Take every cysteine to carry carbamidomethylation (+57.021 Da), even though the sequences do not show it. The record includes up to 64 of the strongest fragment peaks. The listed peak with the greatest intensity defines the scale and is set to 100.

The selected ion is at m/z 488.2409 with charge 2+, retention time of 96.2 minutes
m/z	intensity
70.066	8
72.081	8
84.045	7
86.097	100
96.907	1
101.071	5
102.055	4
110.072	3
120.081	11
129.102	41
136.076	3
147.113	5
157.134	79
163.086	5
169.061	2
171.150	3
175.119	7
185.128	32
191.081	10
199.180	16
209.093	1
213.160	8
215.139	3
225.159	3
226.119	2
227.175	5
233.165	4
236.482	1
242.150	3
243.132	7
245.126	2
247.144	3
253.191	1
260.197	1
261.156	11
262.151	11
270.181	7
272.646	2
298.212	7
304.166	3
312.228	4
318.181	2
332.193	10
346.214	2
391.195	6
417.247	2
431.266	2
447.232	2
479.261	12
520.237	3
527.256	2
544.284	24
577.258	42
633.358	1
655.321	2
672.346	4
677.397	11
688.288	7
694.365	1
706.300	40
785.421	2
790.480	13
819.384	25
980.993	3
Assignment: VLGEEGSER
Confidence: high
Modified residues: none
Formula: C39H66N12O17
Monoisotopic mass: 974.4669 Da
Matched intensity: 36%
Bonds covered: 5 of 8
Precursor neutral mass: 974.467 Da
Order taken from the database: V1-L2, E5-G6, S7-E8
Fragment ions: V immonium at 72.081 | E-H2O immonium at 84.045 | L/I immonium at 86.097 | E immonium at 102.055 | y1 at 175.119 | b2 at 213.160 | b3 at 270.181 | y3 at 391.195 | y5 at 577.258 | y6-H2O at 688.288 | y6 at 706.300
Likely also present: AILVVFANK/2 at m/z 487.81, with y1 at 147.113 | b2 at 185.128 | y2 at 261.156 | b3 at 298.212 | y3 at 332.193 | y4 at 479.261 | y6 at 677.397 | y7 at 790.480

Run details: Material from Rattus norvegicus was analysed. Digestion enzyme: trypsin. The instrument in this experiment was Q Exactive.